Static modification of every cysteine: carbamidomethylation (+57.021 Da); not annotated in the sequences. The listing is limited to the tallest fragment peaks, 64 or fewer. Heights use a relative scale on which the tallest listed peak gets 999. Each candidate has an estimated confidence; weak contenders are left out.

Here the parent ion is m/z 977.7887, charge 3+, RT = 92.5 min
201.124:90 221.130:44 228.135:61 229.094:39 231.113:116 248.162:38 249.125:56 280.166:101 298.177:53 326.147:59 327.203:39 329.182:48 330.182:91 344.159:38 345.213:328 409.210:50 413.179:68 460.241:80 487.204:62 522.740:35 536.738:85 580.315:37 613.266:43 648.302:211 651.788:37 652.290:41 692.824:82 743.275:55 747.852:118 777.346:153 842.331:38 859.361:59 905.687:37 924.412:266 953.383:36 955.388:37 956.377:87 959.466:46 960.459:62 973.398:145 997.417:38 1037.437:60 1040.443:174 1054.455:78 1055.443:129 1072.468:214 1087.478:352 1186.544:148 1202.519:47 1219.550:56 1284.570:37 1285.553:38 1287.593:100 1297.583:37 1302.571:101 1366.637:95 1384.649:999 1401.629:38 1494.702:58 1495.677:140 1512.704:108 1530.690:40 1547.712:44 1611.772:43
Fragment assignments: y(2) +TK = 248.162; y(3) +P = 345.213; y(4) +D = 460.241; y(6) +GM = 648.302; y(7) +E = 777.346; y(8) +F = 924.412; y(9) +Y = 1087.478; y(10) +V = 1186.544; y(11) +T = 1287.593; y(12) +P = 1384.649; y(12)++ = 692.824; y(13) +Q = 1512.704; y(14) +V = 1611.772; b(5) = 344.159; b(10) = 859.361; b(11) +N = 973.398; b(12) +V = 1072.468; b(16) = 1547.712; y(3)-H2O = 327.203; y(12)-H2O = 1366.637; y(13)-H2O = 1494.702; y(13)-NH3 = 1495.677; y(13)-H2O++ = 747.852; b(5)-H2O = 326.147; b(6)-H2O = 413.179; b(10)-NH3 = 842.331; b(11)-H2O = 955.388; b(11)-NH3 = 956.377; b(12)-H2O = 1054.455; b(12)-NH3 = 1055.443; b(13)-NH3 = 1202.519; b(14)-H2O = 1302.571; b(15)-H2O = 1401.629; b(16)-NH3 = 1530.690; int(TV) = 201.124; int(FT-CO) = 221.130; int(VQ) = 228.135; int(NN) = 229.094; int(FT-H2O) = 231.113; int(FT) = 249.125; int(PTV-H2O) = 280.166; int(PTV) = 298.177; int(TVQ) = 329.182
Match: GGAGTSAENNNVFTVQPTVYFEGMDPTK
Match probability: 0.99
Modified residues: none; Calculated mass: 2930.3393 Da; Precursor error: +1.7 ppm; Explained intensity: 82%; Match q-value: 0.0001; Source protein: Uncharacterized protein (CHLRE_09g411200v5, A8J4Q7); Species: Chlamydomonas reinhardtii; Observed mass: 2930.344 Da; Order not shown by the fragments: G1-T5, S6-N10, F13-T14, G23-M24, T27-K28

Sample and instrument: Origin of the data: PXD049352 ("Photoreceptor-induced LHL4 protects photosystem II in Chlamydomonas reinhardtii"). The biological source of the sample is Chlamydomonas reinhardtii. Proteins were proteolysed with trypsin. What were the spectra measured on? Orbitrap Exploris 480.